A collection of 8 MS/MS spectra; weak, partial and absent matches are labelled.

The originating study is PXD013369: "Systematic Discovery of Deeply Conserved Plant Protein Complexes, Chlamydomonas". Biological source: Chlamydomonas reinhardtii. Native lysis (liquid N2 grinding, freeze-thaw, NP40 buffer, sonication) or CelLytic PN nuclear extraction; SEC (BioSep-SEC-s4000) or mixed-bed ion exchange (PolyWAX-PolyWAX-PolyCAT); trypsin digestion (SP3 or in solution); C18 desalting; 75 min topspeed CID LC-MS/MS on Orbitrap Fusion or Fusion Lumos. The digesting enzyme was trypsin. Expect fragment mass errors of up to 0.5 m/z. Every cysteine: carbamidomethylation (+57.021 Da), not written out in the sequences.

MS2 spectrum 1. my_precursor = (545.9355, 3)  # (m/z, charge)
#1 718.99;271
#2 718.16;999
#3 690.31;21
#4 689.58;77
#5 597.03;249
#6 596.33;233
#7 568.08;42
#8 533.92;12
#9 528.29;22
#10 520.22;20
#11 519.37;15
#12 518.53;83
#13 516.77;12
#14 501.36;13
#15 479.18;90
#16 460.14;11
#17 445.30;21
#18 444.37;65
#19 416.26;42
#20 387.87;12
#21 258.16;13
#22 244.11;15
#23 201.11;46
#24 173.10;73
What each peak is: 518.53 y8²⁺; 568.08 y9²⁺ +V; 596.33 y10²⁺ +G; 689.58 y11²⁺ +W; 718.16 y12²⁺ +G; 479.18 y12³⁺; 201.11 b2 +SI; 258.16 b3 +G; 444.37 b4 +W; 173.10 a2; 416.26 a4; 445.30 b4 M+1
Candidates:
* SIGWGVFNPHSMFR at M+1 [strong, 90%]
Modifications: none
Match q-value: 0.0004
Source protein: PUA domain-containing protein (CHLRE_16g649400v5, A0A2K3CSS2)
Measured neutral mass: 1634.785 Da (M+1 peak)

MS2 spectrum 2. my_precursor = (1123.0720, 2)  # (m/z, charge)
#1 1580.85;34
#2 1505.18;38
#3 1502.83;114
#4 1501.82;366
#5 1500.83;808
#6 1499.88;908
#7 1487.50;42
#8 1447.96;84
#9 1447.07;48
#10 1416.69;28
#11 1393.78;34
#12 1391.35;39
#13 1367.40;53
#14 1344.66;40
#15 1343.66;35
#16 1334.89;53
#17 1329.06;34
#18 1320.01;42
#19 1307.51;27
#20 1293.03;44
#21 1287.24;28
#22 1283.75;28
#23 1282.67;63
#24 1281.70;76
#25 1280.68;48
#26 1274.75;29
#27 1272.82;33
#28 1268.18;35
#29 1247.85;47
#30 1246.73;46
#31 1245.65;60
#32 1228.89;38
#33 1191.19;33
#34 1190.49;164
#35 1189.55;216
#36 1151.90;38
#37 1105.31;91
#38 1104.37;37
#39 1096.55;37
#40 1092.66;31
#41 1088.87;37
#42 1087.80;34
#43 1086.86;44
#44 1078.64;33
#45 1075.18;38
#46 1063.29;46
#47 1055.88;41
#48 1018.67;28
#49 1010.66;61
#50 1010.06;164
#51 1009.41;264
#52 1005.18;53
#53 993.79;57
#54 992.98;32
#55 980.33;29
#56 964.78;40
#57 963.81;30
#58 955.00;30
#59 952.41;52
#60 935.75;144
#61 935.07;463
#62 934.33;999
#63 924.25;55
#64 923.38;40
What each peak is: none made
Candidates: no reliable match
Measured neutral mass: 2244.129 Da

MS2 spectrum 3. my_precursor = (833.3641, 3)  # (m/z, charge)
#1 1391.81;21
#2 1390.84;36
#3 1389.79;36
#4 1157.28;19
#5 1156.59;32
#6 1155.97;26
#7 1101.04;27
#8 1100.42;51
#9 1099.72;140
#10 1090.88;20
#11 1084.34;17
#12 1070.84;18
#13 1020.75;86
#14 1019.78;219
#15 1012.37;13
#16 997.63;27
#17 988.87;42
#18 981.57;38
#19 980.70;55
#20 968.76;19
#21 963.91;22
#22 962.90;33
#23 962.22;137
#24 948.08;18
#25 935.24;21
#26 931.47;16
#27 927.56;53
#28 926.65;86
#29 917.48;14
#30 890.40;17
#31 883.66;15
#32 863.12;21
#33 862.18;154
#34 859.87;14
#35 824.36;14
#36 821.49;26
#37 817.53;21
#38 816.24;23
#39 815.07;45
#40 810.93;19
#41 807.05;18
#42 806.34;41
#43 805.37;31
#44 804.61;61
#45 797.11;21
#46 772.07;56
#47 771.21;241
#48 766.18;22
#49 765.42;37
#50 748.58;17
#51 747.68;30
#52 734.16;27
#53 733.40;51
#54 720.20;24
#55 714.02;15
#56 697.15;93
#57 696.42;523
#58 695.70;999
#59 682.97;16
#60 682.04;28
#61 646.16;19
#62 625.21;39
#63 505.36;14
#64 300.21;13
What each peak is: 682.04 y12²⁺; 747.68 y13²⁺ +M; 804.61 y14²⁺ +N; 862.18 y15²⁺ +D; 926.65 y16²⁺ +E; 962.22 y17²⁺ +A; 1019.78 y18²⁺ +D; 1099.72 y19²⁺ +C; 1155.97 y20²⁺ +L; 771.21 y20³⁺; 696.42 b12-H2O²⁺
Candidates:
* GELCDAEDNMNCQLKDVTATGR at M+1 [strong, 95%]
Modifications: only the fixed ones
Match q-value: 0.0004
Source protein: Small nuclear ribonucleoprotein Sm D3 (CHLRE_10g455300v5, A8I0E2)
Measured neutral mass: 2497.070 Da (M+1 peak)

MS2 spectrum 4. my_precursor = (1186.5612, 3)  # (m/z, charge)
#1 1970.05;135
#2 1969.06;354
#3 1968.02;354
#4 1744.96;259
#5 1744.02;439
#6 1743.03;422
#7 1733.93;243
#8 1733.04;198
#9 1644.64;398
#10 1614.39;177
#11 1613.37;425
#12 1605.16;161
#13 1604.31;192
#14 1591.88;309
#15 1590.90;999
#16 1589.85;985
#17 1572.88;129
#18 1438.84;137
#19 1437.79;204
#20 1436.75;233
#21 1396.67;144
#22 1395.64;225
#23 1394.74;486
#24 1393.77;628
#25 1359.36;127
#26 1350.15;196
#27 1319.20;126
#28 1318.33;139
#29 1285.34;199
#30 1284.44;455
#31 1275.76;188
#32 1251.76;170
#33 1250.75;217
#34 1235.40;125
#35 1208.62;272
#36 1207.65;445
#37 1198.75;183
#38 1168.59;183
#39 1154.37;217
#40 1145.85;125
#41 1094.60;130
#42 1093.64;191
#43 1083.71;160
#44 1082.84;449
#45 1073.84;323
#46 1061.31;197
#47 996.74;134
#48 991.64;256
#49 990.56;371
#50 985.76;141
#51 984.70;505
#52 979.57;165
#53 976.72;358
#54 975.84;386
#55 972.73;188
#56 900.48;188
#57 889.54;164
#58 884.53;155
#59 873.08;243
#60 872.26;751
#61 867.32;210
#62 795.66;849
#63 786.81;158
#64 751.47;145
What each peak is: 751.47 y7; 979.57 y9 +NN; 1093.64 y10 +N; 1207.65 y11 +N; 1393.77 y12 +W; 1589.85 y14 +PV; 795.66 y14²⁺; 1061.31 y20²⁺; 1154.37 y21²⁺ +W; 1284.44 y23²⁺ +PY; 1644.64 y30²⁺; 889.54 b8; 990.56 b9 +T; 1250.75 b11 +PY; 1436.75 b12 +W; 1968.02 b18; 984.70 b18²⁺; 1082.84 b20²⁺ +PV; 1572.88 y14-NH3; 1073.84 b20-H2O²⁺; 991.64 b9 M+1; 1094.60 y10 M+1; 1208.62 y11 M+1; 1251.76 b11 M+1; 1394.74 y12 M+1; 1437.79 b12 M+1; 1590.90 y14 M+1; 1969.06 b18 M+1
Candidates:
* IRPSSAYNTPYWTTNSGAPVWNNNNSMTVGTR at M+1 [moderate, 75%]
* IRPSSAYNTPYWTTN(+0.98)SGAPVWNNNNSMTVGTR [very weak, 5%]
Measured neutral mass: 3556.662 Da (M+1 peak)

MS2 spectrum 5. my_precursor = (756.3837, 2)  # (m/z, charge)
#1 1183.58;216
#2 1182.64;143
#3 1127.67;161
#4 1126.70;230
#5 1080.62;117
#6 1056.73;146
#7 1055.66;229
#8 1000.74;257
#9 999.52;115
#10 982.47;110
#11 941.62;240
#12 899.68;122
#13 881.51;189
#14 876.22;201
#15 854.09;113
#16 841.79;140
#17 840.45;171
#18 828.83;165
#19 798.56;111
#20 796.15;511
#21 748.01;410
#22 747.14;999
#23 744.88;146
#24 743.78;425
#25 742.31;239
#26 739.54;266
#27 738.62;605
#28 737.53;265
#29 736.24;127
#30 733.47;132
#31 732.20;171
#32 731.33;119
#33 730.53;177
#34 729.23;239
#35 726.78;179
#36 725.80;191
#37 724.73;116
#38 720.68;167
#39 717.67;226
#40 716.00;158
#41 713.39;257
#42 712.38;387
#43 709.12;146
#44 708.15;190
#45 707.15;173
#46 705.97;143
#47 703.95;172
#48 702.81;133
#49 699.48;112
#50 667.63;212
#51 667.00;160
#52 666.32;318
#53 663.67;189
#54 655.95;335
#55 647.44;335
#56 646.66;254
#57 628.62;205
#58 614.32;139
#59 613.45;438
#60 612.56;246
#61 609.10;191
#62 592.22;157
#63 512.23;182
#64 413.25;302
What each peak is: 413.25 y3 +THR; 613.45 y5 +TV; 840.45 y7 +QV; 941.62 y8 +T; 1055.66 y9 +N; 1126.70 y10 +A; 628.62 y11²⁺ +E; 999.52 b10; 881.51 b9-NH3; 1080.62 b11-H2O; 1182.64 b12-NH3; 712.38 y6 or y13²⁺; 747.14 precursor-H2O²⁺; 614.32 y5 M+1; 1056.73 y9 M+1; 1127.67 y10 M+1
Candidates:
* SPAEANTQVTVTHR at M+1 [very strong, 99%]
Modifications: none
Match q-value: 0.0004
Source protein: K Homology domain-containing protein (CHLRE_17g707400v5, A0A2K3CPC9)
Measured neutral mass: 1510.753 Da (M+1 peak)

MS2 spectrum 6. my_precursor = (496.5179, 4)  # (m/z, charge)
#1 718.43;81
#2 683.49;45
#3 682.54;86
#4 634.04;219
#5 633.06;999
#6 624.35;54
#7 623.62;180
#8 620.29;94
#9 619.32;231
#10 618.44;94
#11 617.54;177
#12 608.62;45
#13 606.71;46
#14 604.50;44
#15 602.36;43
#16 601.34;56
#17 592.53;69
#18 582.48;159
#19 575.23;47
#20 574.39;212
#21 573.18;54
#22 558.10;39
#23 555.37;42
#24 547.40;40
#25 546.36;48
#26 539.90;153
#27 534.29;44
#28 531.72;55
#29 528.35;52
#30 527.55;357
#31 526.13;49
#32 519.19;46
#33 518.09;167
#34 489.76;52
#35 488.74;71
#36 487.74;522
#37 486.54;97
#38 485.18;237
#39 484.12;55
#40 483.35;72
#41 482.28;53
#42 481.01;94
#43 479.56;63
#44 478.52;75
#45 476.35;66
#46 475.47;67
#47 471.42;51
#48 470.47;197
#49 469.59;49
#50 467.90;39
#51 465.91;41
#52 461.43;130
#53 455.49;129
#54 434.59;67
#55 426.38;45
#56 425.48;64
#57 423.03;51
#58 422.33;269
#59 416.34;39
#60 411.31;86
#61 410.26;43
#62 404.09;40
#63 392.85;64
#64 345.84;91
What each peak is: 518.09 y9²⁺; 345.84 y9³⁺; 582.48 y10²⁺ +E; 633.06 y11²⁺ +T; 682.54 y12²⁺ +V; 455.49 y12³⁺; 619.32 b6; 718.43 b7 +V; 461.43 b4 or y8²⁺; 620.29 b6 M+1
Candidates:
* NFKASAVTELHHQLTASK at M+1 [very strong, 99%]
Modifications: none
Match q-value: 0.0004
Source protein: Fe-assimilating protein 1 (h43, Q9LD42)
Measured neutral mass: 1982.042 Da (M+1 peak)

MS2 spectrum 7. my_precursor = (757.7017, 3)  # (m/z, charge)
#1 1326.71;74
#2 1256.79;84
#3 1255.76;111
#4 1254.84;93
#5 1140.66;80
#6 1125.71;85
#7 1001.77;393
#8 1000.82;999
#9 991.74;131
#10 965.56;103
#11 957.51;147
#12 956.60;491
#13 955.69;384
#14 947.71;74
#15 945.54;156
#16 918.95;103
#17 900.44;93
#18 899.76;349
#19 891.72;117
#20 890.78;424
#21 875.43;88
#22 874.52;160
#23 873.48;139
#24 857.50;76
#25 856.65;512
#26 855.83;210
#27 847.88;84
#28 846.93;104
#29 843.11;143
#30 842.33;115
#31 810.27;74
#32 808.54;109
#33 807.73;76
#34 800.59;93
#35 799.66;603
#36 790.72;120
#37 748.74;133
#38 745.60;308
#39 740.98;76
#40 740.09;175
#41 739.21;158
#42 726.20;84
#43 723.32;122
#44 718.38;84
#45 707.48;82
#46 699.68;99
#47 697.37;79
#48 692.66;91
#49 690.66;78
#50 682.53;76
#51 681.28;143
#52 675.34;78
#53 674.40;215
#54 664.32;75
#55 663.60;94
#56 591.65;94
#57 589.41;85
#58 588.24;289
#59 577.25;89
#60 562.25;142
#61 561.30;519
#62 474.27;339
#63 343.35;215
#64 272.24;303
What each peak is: 272.24 y2 +PR; 343.35 y3 +A; 474.27 y4 +M; 561.30 y5 +S; 674.40 y6 +I; 745.60 y7 +A; 874.52 y8 +E; 945.54 y9 +A; 588.24 b5; 873.48 b8 +PTS; 1140.66 b11 +GPL; 1326.71 b12 +W; 799.66 b15²⁺ +AEA; 855.83 b16²⁺ +I; 899.76 b17²⁺ +S; 1000.82 b19²⁺ +MA; 846.93 b16-H2O²⁺; 890.78 b17-H2O²⁺; 991.74 b19-H2O²⁺; 699.68 b13²⁺ or y13²⁺; 562.25 y5 M+1; 589.41 b5 M+1; 675.34 y6 M+1; 875.43 y8 M+1
Candidates:
* ALQDCPTSGPLWAEAISMAPR [very strong, 99%]
Modifications: only the fixed ones
Precursor error: +0.4 ppm
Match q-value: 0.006
Source protein: PRP1 splicing factor N-terminal domain-containing protein (CHLRE_14g633650v5, A0A2K3CYX5)
Measured neutral mass: 2270.083 Da

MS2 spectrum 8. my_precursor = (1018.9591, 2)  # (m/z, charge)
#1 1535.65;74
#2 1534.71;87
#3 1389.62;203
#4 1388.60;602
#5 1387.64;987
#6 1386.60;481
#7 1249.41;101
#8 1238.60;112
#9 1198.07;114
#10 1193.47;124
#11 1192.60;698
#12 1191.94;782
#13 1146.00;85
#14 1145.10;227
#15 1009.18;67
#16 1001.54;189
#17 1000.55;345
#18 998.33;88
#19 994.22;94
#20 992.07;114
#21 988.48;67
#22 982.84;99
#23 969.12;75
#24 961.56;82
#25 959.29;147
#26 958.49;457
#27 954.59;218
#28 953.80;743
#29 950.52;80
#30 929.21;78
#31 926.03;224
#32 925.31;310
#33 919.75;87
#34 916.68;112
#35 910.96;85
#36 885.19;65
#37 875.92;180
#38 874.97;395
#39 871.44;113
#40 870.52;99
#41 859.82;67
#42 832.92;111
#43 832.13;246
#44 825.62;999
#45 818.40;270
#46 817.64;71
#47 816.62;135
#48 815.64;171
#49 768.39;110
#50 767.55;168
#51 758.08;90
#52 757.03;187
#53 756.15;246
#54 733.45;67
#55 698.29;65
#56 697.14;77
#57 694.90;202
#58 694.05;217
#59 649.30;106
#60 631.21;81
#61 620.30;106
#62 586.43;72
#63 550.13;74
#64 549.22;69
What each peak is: 549.22 y4; 620.30 y5 +A; 733.45 y6 +L; 870.52 y7 +H; 1386.60 y11; 694.05 y11²⁺; 767.55 y12²⁺ +F; 925.31 y15²⁺ +VDT; 649.30 b6; 631.21 b6-H2O; 1009.18 precursor-H2O²⁺
Candidates:
* ADVDTFPCCVHLASWEK at M+2 [very strong, 99%]
Modifications: only the fixed ones
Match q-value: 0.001
Source protein: Uncharacterized protein (CHLRE_09g388200v5, A8IZK3)
Measured neutral mass: 2035.904 Da (M+2 peak)